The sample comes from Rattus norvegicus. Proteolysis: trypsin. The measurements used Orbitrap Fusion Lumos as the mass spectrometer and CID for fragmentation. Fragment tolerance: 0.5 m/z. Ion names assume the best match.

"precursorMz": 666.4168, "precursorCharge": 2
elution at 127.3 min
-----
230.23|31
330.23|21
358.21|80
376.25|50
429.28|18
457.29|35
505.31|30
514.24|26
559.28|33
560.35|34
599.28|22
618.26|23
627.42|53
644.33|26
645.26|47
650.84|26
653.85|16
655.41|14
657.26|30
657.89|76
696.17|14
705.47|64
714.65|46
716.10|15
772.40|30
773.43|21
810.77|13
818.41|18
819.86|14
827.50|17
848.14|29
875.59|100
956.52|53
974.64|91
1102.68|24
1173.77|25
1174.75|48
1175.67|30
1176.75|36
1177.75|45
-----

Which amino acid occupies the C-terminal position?
K (lysine).

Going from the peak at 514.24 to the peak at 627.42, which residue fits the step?
Between the peaks lies a gap of 113.18, matching leucine or isoleucine (L/I), for which the residue mass is 113.08.

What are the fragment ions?
y1 376.25, y2 505.31, y3 618.26, y4 705.47, y5 818.41, y6 875.59, y7 974.64, b1 358.21, b2 457.29, b3 514.24, b4 627.42, b6 827.50, b7 956.52, a1 330.23, a2 429.28, precursor-H2O++ 657.89

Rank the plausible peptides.
[TMT6plex]-QVGISLEK[TMT6plex]
Reliability: confident
Close rivals: none

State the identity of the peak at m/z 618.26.
The ion at m/z 618.26 is y3, corresponding to the last 3 residues (LEK), charge 1+.